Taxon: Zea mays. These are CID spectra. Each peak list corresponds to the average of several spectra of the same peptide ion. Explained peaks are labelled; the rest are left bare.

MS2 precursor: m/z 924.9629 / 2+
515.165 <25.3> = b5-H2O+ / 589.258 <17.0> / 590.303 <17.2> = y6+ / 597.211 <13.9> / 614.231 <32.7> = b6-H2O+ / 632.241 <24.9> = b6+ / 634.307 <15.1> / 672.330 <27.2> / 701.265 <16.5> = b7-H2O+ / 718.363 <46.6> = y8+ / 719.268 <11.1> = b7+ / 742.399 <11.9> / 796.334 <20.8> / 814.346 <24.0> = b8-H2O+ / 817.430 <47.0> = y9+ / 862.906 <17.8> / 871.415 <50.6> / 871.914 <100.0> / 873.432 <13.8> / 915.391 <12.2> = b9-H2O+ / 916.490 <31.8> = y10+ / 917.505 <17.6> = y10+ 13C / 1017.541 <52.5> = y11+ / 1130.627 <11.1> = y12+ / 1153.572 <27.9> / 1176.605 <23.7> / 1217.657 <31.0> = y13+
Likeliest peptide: NDDSTVSITVVGASGDLAK (highly likely, 90%)
Modified residues: none
Elemental formula: C76H129N21O32
Explained intensity: 54%
Order not shown by the fragments: N1-V6, G12-A13, S14-K19